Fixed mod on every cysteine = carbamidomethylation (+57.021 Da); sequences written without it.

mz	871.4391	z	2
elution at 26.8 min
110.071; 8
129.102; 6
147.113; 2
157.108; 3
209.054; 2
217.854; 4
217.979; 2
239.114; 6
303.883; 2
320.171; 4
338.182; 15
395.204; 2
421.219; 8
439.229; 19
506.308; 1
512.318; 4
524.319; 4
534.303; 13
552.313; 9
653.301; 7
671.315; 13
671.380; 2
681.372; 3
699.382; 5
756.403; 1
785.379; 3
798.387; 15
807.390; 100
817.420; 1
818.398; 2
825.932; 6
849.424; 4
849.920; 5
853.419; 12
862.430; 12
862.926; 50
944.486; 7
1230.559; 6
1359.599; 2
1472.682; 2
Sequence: RLIEMTAEYACTRK [0.90]
Mods: only the fixed ones
Elemental formula: C73H124N22O23S2
Calculated mass: 1740.8651 Da
Intensity explained: 28%
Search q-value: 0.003
Species: Homo sapiens
Neutral mass: 1740.864 Da
Peak annotations: 129.102 -> y1-H2O | 147.113 -> y1 | 512.318 -> b4 | 798.387 -> y6 | 862.430 -> prec-H2O(2+) | 862.926 -> prec-NH3(2+) | 944.486 -> b8 | 1230.559 -> y10 | 1359.599 -> y11 | 1472.682 -> y12

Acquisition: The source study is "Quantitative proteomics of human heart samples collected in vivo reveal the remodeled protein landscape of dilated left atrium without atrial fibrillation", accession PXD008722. The sample analysed here came from Homo sapiens. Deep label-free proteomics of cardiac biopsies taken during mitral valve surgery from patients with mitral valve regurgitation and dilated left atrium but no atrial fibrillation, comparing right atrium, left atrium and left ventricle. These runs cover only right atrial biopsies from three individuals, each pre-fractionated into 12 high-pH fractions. Recorded for this sample: material: right atrium biopsy; clinical group: mitral valve regurgitation; fraction: 1. Protease: trypsin. Instrument used: Q Exactive. Fragmentation used: HCD.